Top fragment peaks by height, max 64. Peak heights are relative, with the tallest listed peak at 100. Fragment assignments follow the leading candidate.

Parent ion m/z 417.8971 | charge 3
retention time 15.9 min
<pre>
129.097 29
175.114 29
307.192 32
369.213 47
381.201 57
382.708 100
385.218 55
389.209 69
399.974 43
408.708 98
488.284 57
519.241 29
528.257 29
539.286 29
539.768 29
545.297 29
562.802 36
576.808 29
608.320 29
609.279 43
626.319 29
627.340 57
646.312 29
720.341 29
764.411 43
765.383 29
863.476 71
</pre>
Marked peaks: [(382.708, "b6^2"), (385.218, "b3"), (389.209, "y3"), (488.284, "y4"), (539.286, "b9^2"), (576.808, "y9^2"), (608.320, "y5-NH3"), (627.340, "b5"), (764.411, "b6"), (863.476, "b7")]
Ranked matches:
* VERLEHVVDR [0.99]
Modifications: none | Error: -2.9 ppm | Matched intensity: 46% | Bond coverage: 6 of 9 | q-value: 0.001 | Protein: Uncharacterized protein (X801_01624, A0A1S8X6W9) | Precursor neutral mass: 1250.669 Da | Order not fixed by the main ion series: E2-R3, L4-E5, V8-D9

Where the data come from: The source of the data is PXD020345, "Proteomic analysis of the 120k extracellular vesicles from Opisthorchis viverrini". The specimen is from Opisthorchis viverrini. Enzyme: trypsin. Instrument = TripleTOF 6600.